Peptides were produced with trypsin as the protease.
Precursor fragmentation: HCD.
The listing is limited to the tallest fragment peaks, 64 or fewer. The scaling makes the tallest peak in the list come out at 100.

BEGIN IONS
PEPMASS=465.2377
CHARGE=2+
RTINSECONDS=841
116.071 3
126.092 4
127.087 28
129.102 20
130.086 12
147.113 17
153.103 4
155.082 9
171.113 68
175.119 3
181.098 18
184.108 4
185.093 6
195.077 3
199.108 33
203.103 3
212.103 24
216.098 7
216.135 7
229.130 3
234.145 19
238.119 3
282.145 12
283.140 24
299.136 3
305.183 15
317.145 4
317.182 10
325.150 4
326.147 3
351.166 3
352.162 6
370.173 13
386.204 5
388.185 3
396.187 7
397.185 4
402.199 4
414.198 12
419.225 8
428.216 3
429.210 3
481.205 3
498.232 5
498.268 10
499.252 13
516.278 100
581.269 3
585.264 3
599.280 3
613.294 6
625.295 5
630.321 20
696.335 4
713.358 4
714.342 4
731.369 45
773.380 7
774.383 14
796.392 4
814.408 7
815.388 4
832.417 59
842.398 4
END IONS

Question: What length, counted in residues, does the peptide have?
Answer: It contains 9 residues.

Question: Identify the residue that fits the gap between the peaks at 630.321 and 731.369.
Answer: Observed difference: 101.048. Matching residue: threonine (T). Residue mass: 101.048.

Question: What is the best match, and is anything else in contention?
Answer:
#1 PTTNPNASK | near certain

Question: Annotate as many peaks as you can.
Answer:
* 516.278 = y5
* 171.113 = a2
* 832.417 = y8
* 731.369 = y7
* 199.108 = b2
* 283.140 = internal PNA
* 212.103 = internal NP
* 129.102 = y1-18
* 630.321 = y6
* 234.145 = y2
* 181.098 = b2-18
* 147.113 = y1
* 305.183 = y3
* 499.252 = y5-17
* 370.173 = internal PNAS
* 282.145 = b3-18
* 130.086 = y1-17
* 414.198 = b4
* 498.268 = y5-18
* 419.225 = y4
* 216.098 = internal TN
* 216.135 = y2-18
* 396.187 = b4-18
* 814.408 = y8-18
* 613.294 = y6-17
* 185.093 = internal TT-18
* 625.295 = b6
* 386.204 = a4
* 402.199 = y4-17
* 713.358 = y7-18
* 397.185 = internal NPNA
* 317.145 = internal TTN
* 184.108 = internal NP-28
* 696.335 = b7
* 815.388 = y8-17
* 714.342 = y7-17
* 299.136 = internal TTN-18
* 326.147 = internal NPN
* 203.103 = internal TT

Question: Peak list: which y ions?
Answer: y1, y2, y3, y4, y5, y6, y7 and y8.

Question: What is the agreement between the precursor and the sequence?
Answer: Theoretical m/z = 465.2380, thus error = -0.6 ppm.